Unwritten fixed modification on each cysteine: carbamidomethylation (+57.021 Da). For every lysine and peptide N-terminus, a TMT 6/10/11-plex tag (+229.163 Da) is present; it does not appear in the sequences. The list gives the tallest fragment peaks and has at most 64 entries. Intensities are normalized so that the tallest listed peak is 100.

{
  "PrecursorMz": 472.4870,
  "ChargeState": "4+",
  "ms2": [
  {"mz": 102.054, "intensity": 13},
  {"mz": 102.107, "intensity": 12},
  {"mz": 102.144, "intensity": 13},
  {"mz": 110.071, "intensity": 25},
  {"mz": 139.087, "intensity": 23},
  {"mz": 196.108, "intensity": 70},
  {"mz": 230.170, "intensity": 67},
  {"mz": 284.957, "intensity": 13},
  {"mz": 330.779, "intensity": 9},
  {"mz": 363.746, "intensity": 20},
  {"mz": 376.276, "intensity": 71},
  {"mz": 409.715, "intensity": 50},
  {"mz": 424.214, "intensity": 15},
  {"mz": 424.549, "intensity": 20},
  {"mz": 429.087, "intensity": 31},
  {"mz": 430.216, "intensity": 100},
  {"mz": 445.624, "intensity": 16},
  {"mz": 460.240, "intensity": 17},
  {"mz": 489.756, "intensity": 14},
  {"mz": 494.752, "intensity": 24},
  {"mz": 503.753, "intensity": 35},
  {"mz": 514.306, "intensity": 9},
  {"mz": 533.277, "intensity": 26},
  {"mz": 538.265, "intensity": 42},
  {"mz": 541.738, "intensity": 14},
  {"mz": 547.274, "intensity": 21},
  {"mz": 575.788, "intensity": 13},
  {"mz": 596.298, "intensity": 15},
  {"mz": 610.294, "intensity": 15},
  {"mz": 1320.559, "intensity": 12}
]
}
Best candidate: RTSEDTSSGS[+79.9663]PPK
P(correct): 60%
Could also be: RTSEDTSS[+79.9663]GSPPK (20%); RTSEDTS[+79.9663]SGSPPK (15%)
Protein's organism: Rattus norvegicus
Marked peaks for the first candidate: {"y1": 376.28, "b5++": 409.72, "b6++": 460.24, "b7++": 503.75, "b8++": 547.27, "b9++": 575.79, "b7-H2O++": 494.75, "b8-H2O++": 538.27, "b10-H3PO4++": 610.29, "immonium E": 102.05, "intact tag": 230.17}

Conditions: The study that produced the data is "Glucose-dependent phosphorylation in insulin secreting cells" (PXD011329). The biological material was derived from Rattus norvegicus. The peptides result from digestion with trypsin. The instrument in this experiment was LTQ Orbitrap Elite.